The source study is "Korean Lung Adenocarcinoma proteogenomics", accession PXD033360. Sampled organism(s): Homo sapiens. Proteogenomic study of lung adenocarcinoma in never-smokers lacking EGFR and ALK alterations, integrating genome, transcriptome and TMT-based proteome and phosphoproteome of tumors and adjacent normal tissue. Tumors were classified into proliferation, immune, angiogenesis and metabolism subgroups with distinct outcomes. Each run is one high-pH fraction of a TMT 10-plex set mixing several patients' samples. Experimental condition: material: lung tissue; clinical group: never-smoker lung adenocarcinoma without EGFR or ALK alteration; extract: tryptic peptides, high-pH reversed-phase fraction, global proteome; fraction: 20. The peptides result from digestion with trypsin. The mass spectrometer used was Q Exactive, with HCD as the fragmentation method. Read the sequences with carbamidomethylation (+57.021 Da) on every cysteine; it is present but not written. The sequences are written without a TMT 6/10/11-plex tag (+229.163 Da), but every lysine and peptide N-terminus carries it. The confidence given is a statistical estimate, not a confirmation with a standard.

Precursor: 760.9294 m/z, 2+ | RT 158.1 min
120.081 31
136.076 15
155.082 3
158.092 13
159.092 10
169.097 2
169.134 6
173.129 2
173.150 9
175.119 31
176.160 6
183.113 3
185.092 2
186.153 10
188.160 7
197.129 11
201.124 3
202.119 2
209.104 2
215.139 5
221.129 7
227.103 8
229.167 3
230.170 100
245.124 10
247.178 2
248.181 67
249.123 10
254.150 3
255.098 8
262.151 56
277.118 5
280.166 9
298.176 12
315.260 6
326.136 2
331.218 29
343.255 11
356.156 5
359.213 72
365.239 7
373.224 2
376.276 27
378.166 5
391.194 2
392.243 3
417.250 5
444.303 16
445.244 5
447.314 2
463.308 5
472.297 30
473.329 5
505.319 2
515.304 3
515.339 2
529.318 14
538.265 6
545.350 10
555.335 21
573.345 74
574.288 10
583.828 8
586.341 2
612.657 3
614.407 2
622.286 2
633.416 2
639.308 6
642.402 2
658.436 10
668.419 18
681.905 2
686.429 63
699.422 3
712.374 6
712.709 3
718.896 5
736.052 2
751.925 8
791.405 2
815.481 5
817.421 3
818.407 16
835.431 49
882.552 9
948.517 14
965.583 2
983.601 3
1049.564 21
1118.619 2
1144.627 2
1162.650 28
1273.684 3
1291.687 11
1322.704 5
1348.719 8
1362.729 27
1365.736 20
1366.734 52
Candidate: EITIPVTFESR
Probability correct: 0.99
PTMs: only the fixed ones | Calculated monoisotopic mass: 1519.8449 Da | Mass error: -0.4 ppm | Matched intensity: 66% | From protein: Heat shock protein beta-1 (HSPB1, P04792) | Location: 178-188 | Protein's organism: Homo sapiens | Precursor neutral mass: 1519.844 Da
Ion assignments:
230.17 whole tag
573.35 b3
359.21 b1
686.43 b4
262.15 y2
835.43 y7
175.12 y1
120.08 imm(F)
472.30 b2
331.22 a1
1162.65 y10
555.34 b3-H2O
1049.56 y9
668.42 b4-H2O
818.41 y7-NH3
444.30 a2
948.52 y8
158.09 y1-NH3
298.18 int(PVT)
197.13 int(PV)
249.12 int(TF)
245.12 y2-NH3
574.29 int(PVTFE)
658.44 a4
545.35 a3
280.17 int(PVT-H2O)
882.55 b6
751.93 parent-H2O 2+
221.13 int(TF-CO)
169.13 int(PV-CO)
639.31 y5
538.27 y4
378.17 int(TFE)
215.14 int(IT)
277.12 int(FE)
445.24 int(PVTF)
183.11 int(VT-H2O)
983.60 b7
201.12 int(VT)
817.42 y7-H2O
173.13 int(VT-CO)
622.29 y5-NH3
391.19 y3
965.58 b7-H2O
1144.63 y10-H2O